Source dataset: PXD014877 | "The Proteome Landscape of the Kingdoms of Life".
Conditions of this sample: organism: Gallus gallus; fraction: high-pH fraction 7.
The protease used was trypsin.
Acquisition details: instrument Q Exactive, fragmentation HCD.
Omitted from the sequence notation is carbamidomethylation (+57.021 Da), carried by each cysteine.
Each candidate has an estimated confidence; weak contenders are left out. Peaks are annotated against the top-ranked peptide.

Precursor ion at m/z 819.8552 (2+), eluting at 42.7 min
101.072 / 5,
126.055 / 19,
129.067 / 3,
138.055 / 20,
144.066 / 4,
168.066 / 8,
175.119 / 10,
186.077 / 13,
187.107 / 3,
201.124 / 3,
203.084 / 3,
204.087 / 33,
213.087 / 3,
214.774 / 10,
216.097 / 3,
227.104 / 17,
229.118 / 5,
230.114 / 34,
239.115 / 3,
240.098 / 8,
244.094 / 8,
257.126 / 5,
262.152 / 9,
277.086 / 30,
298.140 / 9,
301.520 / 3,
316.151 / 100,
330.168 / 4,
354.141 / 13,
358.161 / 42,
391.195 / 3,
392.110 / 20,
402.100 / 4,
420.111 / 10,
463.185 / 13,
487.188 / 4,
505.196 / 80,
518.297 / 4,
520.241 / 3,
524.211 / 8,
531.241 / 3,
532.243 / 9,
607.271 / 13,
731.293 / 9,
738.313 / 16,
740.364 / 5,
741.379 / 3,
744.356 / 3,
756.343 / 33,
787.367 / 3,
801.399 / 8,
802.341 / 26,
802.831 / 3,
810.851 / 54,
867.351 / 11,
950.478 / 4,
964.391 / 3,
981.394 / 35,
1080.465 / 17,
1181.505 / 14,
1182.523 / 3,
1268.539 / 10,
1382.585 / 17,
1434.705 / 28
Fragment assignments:
ion	m/z
parent-18(2+)	810.851
y8	981.394
y12	1382.585
y9	1080.465
y6	738.313
y10	1181.505
y5	607.271
b3-17	354.141
y7	867.351
y1	175.119
y11	1268.539
y2	262.152
b2-17	240.098
a1	101.072
b2	257.126
y4	520.241
b2-18	239.115
y3	391.195
Best candidate: QQNSTVNEMSEESR
Reliability: confident
Mods: none
Chemical formula: C62H103N21O29S
Mass error: +0.4 ppm
Intensity explained: 27%
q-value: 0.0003
Measured neutral mass: 1637.696 Da
Order not shown by the fragments: none